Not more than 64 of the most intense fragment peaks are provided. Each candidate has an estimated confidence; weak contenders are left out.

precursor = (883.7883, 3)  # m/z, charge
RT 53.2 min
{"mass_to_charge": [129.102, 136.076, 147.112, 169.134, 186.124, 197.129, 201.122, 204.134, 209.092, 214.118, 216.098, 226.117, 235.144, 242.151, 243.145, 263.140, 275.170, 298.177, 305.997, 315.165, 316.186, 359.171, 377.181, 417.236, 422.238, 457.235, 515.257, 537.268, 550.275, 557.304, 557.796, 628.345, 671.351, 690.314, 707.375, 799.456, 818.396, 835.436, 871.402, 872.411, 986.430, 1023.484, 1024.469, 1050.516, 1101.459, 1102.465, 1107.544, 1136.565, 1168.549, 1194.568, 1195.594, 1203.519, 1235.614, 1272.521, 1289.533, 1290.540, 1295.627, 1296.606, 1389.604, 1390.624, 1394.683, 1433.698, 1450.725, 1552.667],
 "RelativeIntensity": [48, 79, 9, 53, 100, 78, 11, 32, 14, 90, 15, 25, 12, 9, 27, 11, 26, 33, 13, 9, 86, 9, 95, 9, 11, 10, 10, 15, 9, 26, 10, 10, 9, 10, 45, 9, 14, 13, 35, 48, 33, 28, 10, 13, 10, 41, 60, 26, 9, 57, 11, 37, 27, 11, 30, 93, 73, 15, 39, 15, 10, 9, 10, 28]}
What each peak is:
y1-H2O: 129.102
y1: 147.112
y2-H2O: 186.124
y2: 204.134
b2-NH3: 226.117
b2: 243.145
y3: 275.170
internal TNV: 315.165
y4: 422.238
b9^2+: 515.257
y5: 537.268
b5: 557.304
b11^2+: 628.345
b6: 671.351
y7: 707.375
b7: 799.456
y8-NH3: 818.396
y8: 835.436
y10: 1050.516
y11: 1107.544
y12: 1194.568
y23-NH3^2+: 1195.594
y13: 1295.627
y14: 1394.683
Rank 1: NKTNVNKDDILVTSGSQQGLDFAGK
Confidence: firm, 99%
Runners-up: none
PTMs: none
Formula: C112H185N33O41
Calculated monoisotopic mass: 2648.3406 Da
Bonds covered: 17 of 24
From protein: Aminotransferase (CD630_36640, Q181R8)
Taxon: Clostridioides difficile
Observed mass: 2648.343 Da
Another precursor seems to contribute: NVYVSTDDGTYGFNGR, 2+, precursor 882.89. Ions: b2 214.118, b3 377.181, y5 550.275, y8 871.402, y9 986.430, y10 1101.459, y12 1289.533

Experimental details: This one is from Clostridioides difficile 630. Enzymatic digestion was performed using trypsin. Mass spectrometer Q Exactive HF, fragmentation HCD.